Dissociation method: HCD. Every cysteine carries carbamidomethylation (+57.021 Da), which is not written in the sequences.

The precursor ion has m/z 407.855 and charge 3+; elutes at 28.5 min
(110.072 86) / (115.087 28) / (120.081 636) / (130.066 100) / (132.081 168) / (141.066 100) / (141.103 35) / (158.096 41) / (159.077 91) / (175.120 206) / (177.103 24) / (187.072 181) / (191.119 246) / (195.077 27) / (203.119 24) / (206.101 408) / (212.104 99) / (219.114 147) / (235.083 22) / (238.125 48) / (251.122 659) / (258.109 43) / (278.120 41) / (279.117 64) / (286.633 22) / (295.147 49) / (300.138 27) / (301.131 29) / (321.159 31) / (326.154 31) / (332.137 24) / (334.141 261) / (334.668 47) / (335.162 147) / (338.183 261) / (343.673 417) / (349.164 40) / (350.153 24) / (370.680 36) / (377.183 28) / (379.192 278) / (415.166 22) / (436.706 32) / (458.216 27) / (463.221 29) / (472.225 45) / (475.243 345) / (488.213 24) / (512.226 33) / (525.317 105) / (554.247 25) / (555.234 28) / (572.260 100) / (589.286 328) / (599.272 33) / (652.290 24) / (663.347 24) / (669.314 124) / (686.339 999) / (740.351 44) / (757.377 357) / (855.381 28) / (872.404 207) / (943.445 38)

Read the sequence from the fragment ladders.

Precursor neutral mass is 1220.543 Da (m/z 407.855, charge state 3+).

Beginning at water plus a proton (19.018), read the y ions from the C-terminus:
y1 175.120: +156.102 = R
y2 338.183: +163.063 = Y
y3 475.243: +137.060 = H
y4 589.286: +114.043 = N
y5 686.339: +97.053 = P
y6 757.377: +71.038 = A
y7 872.404: +115.027 = D
y8 943.445: +71.041 = A
Between the last y ion and the whole peptide (MH+): 278.11 = a gap consistent with D + Y, or F + M

From a start of one proton (1.007), the b ions read from the N-terminal end:
b2 279.117: +278.110 = a gap consistent with D + Y, or F + M
b3 350.153: +71.036 = A

These steps get as far as <278.110>ADAPNHYR, leaving the gaps open.

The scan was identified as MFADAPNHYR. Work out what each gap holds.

MF accounts for the 278.110 gap (calc. 278.109).
Total: 1220.540 Da calculated, 1220.543 Da from the precursor.

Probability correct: 99%
Interpreted peaks:
y1 175.120
y2 338.183
y3 475.243
y3^2 238.125
y4 589.286
y4^2 295.147
y5 686.339
y5^2 343.673
y6 757.377
y6^2 379.192
y7 872.404
y7^2 436.706
y8 943.445
y8^2 472.225
b2 279.117
b3 350.153
y2-NH3 321.159
y3-NH3 458.216
y4-NH3 572.260
y4-NH3^2 286.633
y5-NH3 669.314
y5-NH3^2 335.162
y6-NH3 740.351
y6-NH3^2 370.680
y7-NH3 855.381
y8-H2O^2 463.221
a2 251.122
internal AD-CO 159.077
internal AD 187.072
internal FA-CO 191.119
internal PN 212.104
internal FA 219.114
internal ADA 258.109
internal HY 301.131
internal FAD 334.141
internal PNH 349.164
internal PNHY 512.226
imm H 110.072
imm F 120.081